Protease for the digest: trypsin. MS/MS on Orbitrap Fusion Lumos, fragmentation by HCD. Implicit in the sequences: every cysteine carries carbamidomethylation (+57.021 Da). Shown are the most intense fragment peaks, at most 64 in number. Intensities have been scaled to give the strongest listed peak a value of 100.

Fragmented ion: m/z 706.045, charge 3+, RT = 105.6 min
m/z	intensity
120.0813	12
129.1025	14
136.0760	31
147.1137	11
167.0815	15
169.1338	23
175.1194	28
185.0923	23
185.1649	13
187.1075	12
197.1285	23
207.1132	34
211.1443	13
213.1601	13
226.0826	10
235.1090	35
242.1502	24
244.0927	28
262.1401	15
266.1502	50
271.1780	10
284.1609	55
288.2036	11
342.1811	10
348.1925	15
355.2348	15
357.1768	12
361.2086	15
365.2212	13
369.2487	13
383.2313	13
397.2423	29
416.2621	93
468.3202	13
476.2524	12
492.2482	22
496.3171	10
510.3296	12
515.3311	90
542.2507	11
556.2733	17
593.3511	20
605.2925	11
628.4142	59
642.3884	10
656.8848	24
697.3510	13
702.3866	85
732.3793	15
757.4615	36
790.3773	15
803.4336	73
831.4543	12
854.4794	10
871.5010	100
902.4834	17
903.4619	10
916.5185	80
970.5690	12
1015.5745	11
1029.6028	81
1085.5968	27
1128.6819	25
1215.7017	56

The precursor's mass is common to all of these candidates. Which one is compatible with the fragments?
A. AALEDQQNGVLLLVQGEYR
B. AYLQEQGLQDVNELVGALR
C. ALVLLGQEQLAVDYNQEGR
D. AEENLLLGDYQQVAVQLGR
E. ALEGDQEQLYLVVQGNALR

Result: B, AYLQEQGLQDVNELVGALR. Compare the matched b and y ions: 1 for A, 15 for B, 1 for C, 1 for D and 2 for E.

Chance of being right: 0.90
Fragment matches:
* 136.0760 = imm(Y)
* 175.1194 = y1
* 207.1132 = a2
* 235.1090 = b2
* 242.1502 = GAL internal
* 271.1780 = y2-NH3
* 288.2036 = y2
* 348.1925 = b3
* 357.1768 = LQD internal
* 416.2621 = y4
* 476.2524 = b4
* 515.3311 = y5
* 605.2925 = b5
* 628.4142 = y6
* 757.4615 = y7
* 790.3773 = b7
* 854.4794 = y8-NH3
* 871.5010 = y8
* 903.4619 = b8
* 970.5690 = y9
* 1085.5968 = y10